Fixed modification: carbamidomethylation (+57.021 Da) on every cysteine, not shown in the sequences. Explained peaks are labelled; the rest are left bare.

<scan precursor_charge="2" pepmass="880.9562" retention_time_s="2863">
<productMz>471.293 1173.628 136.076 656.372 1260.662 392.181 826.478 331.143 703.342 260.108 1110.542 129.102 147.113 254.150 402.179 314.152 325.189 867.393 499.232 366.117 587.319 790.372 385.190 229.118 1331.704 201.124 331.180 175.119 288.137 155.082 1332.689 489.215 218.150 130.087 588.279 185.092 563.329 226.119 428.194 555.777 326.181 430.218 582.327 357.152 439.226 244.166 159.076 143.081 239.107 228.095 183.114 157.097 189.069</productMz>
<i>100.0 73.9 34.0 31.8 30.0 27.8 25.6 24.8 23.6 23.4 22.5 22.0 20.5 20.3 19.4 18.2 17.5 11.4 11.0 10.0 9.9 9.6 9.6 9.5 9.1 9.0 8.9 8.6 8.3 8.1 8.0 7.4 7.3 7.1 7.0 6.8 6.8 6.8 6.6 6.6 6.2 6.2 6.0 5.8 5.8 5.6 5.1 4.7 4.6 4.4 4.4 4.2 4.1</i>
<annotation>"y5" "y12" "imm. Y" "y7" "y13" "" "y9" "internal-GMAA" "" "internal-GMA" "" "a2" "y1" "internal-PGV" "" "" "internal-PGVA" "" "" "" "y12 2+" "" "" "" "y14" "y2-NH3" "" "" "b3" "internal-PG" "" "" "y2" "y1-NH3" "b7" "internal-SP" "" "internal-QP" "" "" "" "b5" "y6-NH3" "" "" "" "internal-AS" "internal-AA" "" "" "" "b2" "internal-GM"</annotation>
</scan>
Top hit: VGMAAASPSYGLGQPGVAK (almost certain)
Modifications: none; Precursor neutral mass: 1759.898 Da

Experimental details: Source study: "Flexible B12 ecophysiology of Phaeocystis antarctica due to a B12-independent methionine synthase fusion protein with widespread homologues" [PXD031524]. The origin of the sample is Phaeocystis antarctica. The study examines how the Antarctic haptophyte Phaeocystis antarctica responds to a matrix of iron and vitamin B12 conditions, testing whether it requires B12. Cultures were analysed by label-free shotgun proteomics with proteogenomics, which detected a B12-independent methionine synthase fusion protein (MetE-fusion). Cleaved with trypsin. Instrument | Q Exactive.